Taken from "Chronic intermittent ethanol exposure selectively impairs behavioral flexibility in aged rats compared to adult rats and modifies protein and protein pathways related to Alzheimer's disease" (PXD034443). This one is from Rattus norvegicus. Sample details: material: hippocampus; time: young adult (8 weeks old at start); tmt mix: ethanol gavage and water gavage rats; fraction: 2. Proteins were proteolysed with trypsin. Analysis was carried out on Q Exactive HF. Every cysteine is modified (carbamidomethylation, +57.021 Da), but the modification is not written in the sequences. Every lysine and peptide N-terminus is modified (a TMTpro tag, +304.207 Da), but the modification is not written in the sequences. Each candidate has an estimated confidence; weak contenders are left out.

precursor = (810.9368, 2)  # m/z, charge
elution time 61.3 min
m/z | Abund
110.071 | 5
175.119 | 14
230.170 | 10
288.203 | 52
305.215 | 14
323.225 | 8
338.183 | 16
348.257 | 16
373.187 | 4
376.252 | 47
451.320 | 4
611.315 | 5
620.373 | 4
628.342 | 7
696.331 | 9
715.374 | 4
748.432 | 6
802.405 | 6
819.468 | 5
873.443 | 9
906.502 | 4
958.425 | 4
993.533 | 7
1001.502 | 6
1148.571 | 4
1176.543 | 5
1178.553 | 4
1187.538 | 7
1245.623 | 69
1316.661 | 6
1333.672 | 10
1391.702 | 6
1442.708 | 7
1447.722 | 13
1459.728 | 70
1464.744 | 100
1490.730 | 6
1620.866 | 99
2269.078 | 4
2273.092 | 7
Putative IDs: {"APFQASSPQDLR": "99%"}
Modified residues: only the fixed ones
Chemical formula: C65[13C]7H114N18[15N]2O22
Share of listed intensity explained: 57%
Bond coverage: 9 of 11
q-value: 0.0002
Taxon: Rattus norvegicus
Residues whose order the peaks leave open: P8-D10
Annotation: 175.119 y1+; 288.203 y2+; 628.342 y5+; 715.374 y6+; 802.405 y7+; 873.443 y8+; 1001.502 y9+; 1148.571 y10+; 1245.623 y11+; 376.252 b1+; 620.373 b3+; 748.432 b4+; 819.468 b5+; 906.502 b6+; 993.533 b7+; 1333.672 b10+; 611.315 y5-NH3+; 348.257 a1+; 1620.866 parent+; 373.187 internal-PFQ; 305.215 cleaved tag